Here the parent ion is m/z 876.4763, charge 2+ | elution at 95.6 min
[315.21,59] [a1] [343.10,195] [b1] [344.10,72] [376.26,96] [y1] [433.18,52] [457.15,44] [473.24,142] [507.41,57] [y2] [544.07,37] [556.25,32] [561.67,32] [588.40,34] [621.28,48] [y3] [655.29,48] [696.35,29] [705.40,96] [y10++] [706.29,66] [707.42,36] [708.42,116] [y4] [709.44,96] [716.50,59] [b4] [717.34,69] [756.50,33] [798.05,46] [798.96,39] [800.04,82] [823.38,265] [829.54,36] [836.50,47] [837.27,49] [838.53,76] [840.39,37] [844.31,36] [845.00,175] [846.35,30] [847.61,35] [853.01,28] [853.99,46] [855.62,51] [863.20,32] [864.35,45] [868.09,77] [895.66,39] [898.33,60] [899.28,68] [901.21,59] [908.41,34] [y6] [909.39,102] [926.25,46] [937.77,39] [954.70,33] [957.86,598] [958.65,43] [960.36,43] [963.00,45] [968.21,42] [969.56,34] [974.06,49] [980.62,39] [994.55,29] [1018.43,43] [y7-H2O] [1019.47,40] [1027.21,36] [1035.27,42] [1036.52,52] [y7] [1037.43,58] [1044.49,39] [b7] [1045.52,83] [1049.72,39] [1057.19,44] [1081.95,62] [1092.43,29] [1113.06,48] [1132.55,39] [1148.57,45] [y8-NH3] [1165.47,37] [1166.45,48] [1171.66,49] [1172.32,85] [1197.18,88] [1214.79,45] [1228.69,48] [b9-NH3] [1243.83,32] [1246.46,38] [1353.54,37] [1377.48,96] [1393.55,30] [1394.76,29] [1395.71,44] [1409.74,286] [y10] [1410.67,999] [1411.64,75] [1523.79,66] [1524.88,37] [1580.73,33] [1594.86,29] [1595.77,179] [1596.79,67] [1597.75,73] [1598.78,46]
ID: (tmt)-LPFEQAESNMK(tmt)
Probability correct: 99%
Modified residues: a TMT 6/10/11-plex tag on the N-terminus and a TMT 6/10/11-plex tag on K11
Molecular formula: C72[13C]8H128N16[15N]2O23S
Monoisotopic mass: 1750.9330 Da
Share of listed intensity explained: 17%
Taxon: Homo sapiens
Neutral mass: 1750.938 Da
Order not shown by the fragments: P2-E4, A6-E7

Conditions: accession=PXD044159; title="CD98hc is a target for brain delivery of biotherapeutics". Sample origin: Homo sapiens. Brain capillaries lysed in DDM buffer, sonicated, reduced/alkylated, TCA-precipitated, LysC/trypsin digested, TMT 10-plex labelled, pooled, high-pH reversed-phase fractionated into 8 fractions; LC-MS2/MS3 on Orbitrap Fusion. The sample was digested using trypsin. These are CID spectra acquired on Orbitrap Fusion. MS2 resolution: low (0.5 m/z tolerance).